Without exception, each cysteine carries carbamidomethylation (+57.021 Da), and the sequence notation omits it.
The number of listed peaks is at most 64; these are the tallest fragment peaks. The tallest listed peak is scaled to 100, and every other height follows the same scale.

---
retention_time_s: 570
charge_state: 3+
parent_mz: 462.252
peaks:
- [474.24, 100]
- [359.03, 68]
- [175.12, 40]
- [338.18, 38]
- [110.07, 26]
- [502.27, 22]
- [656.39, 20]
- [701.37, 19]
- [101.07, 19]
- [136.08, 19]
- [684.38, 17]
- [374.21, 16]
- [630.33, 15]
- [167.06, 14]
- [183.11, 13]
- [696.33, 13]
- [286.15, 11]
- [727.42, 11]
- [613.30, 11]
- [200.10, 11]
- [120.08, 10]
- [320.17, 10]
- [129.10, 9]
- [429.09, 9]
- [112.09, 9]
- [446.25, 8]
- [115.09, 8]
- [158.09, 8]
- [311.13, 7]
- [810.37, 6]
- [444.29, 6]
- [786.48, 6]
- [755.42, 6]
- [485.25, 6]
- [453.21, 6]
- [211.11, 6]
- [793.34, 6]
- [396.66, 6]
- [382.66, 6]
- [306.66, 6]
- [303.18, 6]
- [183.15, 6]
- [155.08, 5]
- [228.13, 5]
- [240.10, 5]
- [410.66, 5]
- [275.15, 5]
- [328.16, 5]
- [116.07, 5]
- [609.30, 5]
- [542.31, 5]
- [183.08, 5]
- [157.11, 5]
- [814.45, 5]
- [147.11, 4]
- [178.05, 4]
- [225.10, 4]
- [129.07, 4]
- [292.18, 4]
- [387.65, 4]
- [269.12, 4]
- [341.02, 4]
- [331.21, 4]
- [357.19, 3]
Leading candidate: RYPGPLAQQAQR [0.99]
Elemental formula: C60H97N21O17
Calculated monoisotopic mass: 1383.7371 Da
Intensity explained: 54%
Bond coverage: 9 of 11
Protein match: ELAV-like protein 2 (Elavl2, Q60899)
Neutral mass: 1383.734 Da
Stretches of unproven order: R1-Y2, P3-G4
Peak assignments: 101.07 immonium Q, 112.09 immonium R-NH3, 136.08 immonium Y, 155.08 int. PG, 157.11 y1-H2O, 158.09 y1-NH3, 175.12 y1, 200.10 int. AQ, 286.15 b5++, 292.18 a2, 303.18 y2, 320.17 b2, 328.16 int. AQQ, 357.19 y3-NH3, 374.21 y3, 446.25 a4, 474.24 b4, 485.25 y4-NH3, 502.27 y4, 613.30 y5-NH3, 630.33 y5, 656.39 a6, 684.38 b6, 701.37 y6, 727.42 a7, 755.42 b7, 814.45 y7
Looks chimeric with: LNSGVDYR, charge 2, m/z 462.23; its peaks: 228.13 b2, 338.18 y2, 453.21 y3, 609.30 y5, 696.33 y6, 810.37 y7

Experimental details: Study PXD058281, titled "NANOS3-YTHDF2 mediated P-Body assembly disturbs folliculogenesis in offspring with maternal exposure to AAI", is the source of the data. The sample material stems from Mus musculus. Experimental condition: extract: DDX6 immunoprecipitation. Digestion of the proteins employed trypsin. For these measurements the instrument was Q Exactive HF and fragmentation was done by HCD.